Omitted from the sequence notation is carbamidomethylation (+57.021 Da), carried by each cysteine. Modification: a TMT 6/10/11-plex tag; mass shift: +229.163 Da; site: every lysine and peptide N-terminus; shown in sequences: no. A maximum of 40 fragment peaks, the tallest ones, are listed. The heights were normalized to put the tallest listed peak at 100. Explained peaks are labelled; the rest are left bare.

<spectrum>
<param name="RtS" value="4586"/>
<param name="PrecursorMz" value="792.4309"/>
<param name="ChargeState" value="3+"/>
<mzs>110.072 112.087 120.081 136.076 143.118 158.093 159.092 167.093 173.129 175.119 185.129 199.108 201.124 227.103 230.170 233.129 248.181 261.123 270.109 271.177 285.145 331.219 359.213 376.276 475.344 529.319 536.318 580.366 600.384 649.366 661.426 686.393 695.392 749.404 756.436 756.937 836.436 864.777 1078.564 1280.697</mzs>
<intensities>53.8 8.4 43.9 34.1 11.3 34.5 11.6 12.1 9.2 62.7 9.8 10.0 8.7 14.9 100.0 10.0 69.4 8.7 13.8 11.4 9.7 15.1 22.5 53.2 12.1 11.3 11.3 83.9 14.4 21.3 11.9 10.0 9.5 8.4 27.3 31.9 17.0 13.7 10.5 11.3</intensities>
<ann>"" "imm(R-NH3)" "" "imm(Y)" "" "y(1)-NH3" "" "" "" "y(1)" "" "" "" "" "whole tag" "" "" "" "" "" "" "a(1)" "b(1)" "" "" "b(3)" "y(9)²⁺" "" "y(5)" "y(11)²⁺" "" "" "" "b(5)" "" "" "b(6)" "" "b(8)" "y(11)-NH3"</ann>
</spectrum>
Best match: ELGYGSLEPESLRDILAQR
How sure: very likely, 90%
Modifications: only the fixed ones
Molecular formula: C101[13C]4H172N27[15N]O34
Calculated mass: 2374.2695 Da
Precursor error: +0.6 ppm
Backbone bonds with an ion: 8 of 18
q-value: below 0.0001
Neutral mass: 2374.271 Da

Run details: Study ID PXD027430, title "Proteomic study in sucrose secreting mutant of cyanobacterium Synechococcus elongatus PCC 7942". The sample under study is from Synechococcus elongatus PCC 7942 = FACHB-805. Sample details: strain: PCC 7942. Digestion: trypsin. Mass spectrometer used: Q Exactive HF.